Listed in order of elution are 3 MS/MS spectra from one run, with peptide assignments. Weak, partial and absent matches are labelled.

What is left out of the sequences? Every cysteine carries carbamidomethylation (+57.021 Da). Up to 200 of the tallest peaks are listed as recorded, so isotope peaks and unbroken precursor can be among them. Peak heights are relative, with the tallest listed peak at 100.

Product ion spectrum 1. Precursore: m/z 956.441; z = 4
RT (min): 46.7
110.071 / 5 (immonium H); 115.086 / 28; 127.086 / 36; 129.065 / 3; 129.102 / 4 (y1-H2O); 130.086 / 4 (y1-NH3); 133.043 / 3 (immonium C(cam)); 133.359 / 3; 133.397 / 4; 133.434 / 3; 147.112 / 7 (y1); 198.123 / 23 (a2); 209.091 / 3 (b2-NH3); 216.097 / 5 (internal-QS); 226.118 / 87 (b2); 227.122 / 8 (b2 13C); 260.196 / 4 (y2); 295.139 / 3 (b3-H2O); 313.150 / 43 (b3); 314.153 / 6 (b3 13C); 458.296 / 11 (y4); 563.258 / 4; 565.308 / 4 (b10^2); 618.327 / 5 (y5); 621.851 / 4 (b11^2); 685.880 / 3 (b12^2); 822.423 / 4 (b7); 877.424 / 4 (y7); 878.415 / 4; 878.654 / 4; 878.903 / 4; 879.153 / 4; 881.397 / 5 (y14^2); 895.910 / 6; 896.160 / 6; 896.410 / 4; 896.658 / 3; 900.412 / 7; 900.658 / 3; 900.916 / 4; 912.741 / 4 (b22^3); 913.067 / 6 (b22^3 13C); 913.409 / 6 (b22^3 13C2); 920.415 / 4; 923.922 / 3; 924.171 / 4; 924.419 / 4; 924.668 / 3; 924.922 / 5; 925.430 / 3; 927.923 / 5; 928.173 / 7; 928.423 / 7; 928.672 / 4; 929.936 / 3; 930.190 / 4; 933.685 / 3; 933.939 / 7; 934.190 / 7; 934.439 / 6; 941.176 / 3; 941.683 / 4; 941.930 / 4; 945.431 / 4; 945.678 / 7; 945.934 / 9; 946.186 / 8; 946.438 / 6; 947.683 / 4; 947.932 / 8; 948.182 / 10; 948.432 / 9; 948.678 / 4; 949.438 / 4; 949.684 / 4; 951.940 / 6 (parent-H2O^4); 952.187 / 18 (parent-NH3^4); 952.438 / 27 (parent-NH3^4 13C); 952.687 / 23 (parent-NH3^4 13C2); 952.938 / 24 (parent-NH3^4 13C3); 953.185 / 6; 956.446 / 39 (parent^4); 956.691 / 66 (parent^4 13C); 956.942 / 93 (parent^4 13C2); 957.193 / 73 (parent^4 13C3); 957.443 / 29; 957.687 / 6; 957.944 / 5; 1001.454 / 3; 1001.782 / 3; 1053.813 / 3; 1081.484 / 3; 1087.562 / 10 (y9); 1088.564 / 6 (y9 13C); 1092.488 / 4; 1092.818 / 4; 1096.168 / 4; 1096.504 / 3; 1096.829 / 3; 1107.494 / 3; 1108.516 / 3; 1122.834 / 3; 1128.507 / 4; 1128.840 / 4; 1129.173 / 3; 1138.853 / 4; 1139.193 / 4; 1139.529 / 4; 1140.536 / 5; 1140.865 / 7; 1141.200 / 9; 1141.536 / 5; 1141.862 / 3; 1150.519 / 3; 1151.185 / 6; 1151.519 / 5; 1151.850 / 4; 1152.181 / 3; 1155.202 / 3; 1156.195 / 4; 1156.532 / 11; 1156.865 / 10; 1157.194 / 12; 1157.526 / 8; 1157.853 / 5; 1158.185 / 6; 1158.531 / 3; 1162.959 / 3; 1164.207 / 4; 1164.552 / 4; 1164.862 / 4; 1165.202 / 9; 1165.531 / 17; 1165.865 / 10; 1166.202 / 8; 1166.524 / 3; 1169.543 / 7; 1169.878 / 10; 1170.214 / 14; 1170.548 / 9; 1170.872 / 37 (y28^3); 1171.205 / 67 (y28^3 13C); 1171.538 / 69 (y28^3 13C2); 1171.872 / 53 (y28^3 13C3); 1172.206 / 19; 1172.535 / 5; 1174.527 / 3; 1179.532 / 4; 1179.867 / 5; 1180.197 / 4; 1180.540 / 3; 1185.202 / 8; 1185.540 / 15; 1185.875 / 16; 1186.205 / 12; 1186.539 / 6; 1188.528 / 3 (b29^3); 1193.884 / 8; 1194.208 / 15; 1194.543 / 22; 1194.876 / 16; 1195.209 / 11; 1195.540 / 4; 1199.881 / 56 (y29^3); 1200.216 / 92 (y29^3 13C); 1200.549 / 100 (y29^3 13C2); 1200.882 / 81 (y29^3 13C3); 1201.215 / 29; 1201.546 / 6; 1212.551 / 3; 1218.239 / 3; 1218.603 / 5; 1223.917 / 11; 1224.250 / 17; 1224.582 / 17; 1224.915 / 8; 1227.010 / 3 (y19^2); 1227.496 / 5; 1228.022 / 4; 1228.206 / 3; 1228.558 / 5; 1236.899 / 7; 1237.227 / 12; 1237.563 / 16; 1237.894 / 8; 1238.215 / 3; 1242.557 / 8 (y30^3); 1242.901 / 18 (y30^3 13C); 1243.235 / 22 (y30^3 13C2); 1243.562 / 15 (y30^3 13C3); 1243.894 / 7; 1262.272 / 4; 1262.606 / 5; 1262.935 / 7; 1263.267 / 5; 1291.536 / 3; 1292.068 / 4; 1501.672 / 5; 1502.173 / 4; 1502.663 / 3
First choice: PQSPQQRPPLLQQCCNELHQEEPLCVCPTLK with a calcium ion in place of two protons (+37.947 Da); the site is not settled (probable, 90%)

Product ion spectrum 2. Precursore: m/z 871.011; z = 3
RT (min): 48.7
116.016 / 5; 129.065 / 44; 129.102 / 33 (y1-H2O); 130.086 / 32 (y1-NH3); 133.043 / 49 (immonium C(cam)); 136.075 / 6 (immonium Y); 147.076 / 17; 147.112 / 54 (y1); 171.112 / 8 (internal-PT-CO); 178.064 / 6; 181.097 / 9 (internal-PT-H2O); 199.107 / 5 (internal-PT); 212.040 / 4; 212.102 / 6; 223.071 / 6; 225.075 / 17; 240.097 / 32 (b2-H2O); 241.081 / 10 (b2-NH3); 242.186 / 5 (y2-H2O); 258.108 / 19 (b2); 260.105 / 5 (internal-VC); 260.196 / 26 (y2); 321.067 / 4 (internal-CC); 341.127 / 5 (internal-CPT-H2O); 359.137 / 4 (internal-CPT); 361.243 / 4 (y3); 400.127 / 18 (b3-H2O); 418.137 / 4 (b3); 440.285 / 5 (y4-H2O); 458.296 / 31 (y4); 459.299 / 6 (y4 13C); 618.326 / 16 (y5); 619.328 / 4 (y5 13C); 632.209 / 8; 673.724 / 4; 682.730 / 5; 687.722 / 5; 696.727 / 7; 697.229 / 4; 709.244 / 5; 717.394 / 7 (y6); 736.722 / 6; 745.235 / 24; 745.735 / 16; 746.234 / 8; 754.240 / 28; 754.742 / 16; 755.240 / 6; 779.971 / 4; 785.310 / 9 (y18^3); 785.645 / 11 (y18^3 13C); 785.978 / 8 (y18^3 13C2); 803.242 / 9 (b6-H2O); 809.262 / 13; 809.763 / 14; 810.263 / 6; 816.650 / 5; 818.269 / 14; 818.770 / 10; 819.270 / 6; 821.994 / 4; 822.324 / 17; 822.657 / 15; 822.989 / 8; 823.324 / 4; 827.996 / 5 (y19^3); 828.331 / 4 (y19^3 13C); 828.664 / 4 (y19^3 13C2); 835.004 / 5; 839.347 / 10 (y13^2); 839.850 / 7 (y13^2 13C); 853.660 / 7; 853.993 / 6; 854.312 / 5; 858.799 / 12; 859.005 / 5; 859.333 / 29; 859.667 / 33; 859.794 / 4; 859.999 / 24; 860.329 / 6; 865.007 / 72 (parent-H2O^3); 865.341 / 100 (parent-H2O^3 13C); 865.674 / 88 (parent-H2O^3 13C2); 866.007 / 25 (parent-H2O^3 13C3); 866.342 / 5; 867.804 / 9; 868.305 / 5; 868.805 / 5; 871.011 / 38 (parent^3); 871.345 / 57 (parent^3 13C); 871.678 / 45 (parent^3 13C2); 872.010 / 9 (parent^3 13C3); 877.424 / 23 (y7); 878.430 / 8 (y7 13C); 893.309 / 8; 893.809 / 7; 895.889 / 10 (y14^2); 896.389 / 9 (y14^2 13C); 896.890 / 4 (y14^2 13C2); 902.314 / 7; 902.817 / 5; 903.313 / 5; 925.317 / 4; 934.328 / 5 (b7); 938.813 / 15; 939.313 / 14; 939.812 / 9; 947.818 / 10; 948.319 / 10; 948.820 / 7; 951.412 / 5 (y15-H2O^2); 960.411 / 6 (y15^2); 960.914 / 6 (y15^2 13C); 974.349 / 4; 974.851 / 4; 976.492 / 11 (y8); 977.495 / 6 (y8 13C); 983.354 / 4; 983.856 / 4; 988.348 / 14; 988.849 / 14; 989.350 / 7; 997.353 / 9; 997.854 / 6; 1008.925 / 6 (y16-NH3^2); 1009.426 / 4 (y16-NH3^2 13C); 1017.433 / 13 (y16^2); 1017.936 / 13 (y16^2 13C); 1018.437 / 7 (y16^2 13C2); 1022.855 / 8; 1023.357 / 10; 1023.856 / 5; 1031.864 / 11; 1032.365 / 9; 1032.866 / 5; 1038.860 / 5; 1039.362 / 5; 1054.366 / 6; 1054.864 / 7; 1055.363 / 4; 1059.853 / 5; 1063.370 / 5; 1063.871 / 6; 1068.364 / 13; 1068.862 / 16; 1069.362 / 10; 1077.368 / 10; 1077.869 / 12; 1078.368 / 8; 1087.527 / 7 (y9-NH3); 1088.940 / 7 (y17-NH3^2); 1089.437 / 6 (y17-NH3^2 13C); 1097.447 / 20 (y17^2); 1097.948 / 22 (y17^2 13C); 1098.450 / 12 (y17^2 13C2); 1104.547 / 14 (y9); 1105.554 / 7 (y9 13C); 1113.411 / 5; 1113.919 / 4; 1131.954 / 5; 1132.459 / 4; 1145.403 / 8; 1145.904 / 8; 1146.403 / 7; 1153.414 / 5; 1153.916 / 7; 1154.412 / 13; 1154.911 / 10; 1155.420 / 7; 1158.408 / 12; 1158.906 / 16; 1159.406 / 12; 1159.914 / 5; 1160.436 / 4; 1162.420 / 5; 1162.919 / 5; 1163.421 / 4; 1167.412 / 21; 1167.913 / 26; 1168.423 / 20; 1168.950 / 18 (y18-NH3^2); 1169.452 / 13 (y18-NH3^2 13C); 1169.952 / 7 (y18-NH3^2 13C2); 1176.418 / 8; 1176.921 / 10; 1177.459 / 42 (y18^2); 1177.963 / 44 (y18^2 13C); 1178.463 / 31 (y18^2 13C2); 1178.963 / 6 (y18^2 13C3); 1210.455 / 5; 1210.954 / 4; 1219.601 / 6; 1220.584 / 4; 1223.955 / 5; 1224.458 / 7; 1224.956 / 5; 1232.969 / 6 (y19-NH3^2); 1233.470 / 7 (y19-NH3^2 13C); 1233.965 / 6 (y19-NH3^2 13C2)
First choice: EQCCNELYQEDQVCVCPTLK, carrying a calcium ion in place of two protons (+37.947 Da) at an undetermined site (probable, 90%)

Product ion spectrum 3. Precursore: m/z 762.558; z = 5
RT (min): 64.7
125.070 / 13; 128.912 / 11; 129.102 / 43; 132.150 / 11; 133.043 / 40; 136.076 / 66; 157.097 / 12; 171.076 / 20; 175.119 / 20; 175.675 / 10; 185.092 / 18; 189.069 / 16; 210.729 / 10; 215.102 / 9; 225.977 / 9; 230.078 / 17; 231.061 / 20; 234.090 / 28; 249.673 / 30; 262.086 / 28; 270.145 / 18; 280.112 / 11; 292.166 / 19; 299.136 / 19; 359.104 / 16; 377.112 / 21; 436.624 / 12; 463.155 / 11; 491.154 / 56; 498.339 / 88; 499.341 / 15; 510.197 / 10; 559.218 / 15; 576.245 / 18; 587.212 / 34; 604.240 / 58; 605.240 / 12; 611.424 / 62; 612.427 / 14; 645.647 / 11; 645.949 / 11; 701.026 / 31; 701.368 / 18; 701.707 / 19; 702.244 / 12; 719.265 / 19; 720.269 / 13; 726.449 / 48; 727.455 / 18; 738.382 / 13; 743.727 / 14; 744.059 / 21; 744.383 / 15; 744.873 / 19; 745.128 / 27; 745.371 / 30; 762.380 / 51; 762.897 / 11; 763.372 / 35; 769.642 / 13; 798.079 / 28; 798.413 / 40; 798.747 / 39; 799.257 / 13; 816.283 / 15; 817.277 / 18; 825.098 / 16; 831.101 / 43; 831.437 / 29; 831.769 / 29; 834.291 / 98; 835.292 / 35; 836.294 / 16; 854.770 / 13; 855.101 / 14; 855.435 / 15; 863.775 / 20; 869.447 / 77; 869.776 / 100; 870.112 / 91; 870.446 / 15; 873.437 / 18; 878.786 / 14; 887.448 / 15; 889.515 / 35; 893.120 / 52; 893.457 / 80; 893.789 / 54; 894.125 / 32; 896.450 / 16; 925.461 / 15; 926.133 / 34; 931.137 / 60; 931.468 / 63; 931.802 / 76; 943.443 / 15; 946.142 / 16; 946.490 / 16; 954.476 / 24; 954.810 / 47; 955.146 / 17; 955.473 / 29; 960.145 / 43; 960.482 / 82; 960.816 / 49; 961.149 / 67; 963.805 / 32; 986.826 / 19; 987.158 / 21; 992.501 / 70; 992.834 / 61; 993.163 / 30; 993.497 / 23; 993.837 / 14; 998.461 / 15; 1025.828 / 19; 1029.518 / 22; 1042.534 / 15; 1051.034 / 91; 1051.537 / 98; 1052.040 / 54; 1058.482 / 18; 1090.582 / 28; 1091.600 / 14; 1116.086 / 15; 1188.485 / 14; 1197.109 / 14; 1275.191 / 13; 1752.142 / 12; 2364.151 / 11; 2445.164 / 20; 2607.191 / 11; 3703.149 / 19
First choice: unassigned

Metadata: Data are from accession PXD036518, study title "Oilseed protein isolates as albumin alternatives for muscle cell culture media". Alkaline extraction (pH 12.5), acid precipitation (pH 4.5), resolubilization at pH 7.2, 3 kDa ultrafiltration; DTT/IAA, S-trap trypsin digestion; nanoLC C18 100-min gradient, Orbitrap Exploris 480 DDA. The sample: organism: Brassica napus; material: rapeseed protein isolate; extract: alkaline extraction, acid precipitation, soluble at pH 7.2, ultrafiltration 3 kDa. The protein sample was treated with trypsin for digestion. Peptides were fragmented with HCD and the spectra were recorded on Orbitrap Exploris 480.